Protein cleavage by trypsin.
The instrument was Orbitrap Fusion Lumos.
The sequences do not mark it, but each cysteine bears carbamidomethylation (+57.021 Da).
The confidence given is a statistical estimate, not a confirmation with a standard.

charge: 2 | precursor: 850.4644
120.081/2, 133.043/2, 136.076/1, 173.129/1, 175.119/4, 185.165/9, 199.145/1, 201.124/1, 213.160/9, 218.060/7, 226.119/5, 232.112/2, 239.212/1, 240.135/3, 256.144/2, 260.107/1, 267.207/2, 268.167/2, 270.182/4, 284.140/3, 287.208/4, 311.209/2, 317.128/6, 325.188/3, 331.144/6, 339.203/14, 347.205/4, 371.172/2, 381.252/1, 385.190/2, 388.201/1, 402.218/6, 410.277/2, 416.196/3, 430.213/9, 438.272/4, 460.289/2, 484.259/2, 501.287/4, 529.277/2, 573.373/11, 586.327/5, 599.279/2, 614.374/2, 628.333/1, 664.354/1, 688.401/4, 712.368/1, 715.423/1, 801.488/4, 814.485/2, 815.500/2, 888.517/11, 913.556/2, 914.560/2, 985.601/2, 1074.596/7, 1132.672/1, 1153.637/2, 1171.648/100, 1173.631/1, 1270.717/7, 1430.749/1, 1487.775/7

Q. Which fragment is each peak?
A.
- 175.119: y1 +R
- 347.205: y3 +AT
- 460.289: y4 +I
- 573.373: y5 +L
- 688.401: y6 +D
- 801.488: y7 +I
- 888.517: y8 +S
- 1074.596: y9 +W
- 1171.648: y10 +P
- 586.327: y10(2+)
- 1270.717: y11 +V
- 1430.749: y12 +C
- 1487.775: y13 +G
- 213.160: b2 +VL
- 270.182: b3 +G
- 430.213: b4 +C
- 529.277: b5 +V
- 1153.637: y10-H2O
- 185.165: a2
- 402.218: a4
- 501.287: a5
- 173.129: SI-CO internal
- 201.124: SI internal
- 218.060: GC internal
- 232.112: CV-CO internal
- 256.144: PW-CO internal
- 260.107: CV internal
- 284.140: PW internal
- 317.128: GCV internal
- 331.144: LGC internal
- 371.172: PWS internal
- 484.259: PWSI internal
- 712.368: PWSIDL internal
- 133.043: imm C(cam)

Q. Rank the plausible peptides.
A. VLGCVPWSIDLIATR
Conf.: secure, 99%

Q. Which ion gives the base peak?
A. That peak, m/z 1171.648, is y10: the last 10 residues (PWSIDLIATR), charge 1+.

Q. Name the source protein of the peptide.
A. Phosphate acetyltransferase (pta, Q9KT08), residues 216 to 230.

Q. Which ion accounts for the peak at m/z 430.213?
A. The ion observed at m/z 430.213 is b4. It represents the first 4 residues (VLGC), charge 1+.

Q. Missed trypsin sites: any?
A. There are none.